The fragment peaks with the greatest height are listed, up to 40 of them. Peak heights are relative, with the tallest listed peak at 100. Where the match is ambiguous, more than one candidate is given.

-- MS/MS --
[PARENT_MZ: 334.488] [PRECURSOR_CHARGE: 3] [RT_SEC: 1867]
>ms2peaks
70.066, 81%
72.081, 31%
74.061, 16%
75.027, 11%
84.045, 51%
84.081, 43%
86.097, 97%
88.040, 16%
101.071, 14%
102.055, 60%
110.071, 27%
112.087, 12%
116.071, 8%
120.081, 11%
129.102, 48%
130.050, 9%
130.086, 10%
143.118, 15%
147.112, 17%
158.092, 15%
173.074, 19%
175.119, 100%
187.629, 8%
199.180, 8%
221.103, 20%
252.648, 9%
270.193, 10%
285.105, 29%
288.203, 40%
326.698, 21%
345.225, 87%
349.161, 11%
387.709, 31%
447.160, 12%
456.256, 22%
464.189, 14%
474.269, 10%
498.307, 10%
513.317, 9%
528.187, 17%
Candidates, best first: {"M[Oxidation]HQDEGLR": 0.99}
Modifications: oxidation on M1
Formula: C39H64N14O15S
Theoretical neutral mass: 1000.4396 Da
Matched intensity: 58%
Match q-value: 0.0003
Protein: Angiomotin (AMOT, Q4VCS5)
Location: 157-164
Species: Homo sapiens
Stretches of unproven order: M1-D4
Fragment matches: y1 (175.12); imm(L/I) (86.10); y3 (345.23); imm(E) (102.06); imm(E-H2O) (84.05); y2 (288.20); imm(H) (110.07); y4-H2O (456.26); b2-CH4SO (221.10); b4 (528.19); imm(D) (88.04); y1-NH3 (158.09); b4-CH4SO (464.19); imm(Q) (101.07); imm(R-NH3) (112.09); b3-CH4SO (349.16); y4 (474.27); y2-H2O (270.19)

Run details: The sample analysed here came from Homo sapiens. Adenoviral overexpression of Flag-cFeimin in HSkMC, 48 h differentiation, anti-DYKDDDK agarose pull-down, Coomassie SDS-PAGE, gel regions 50-75 kDa and 75-150 kDa excised for in-gel digestion and LC-MS/MS on Orbitrap Fusion. Sample conditions: strain: HSkMC; material: skeletal muscle cells; genotype: overexpression of Flag-tagged cFeimin; treatment: adenoviral infection; bait Flag-cFeimin; time: 48 h differentiation; extract: anti-Flag (DYKDDDK) agarose pull-down; fraction: gel region 75-150 kDa. For digestion, trypsin was used. Data were collected with HCD fragmentation on Orbitrap Fusion.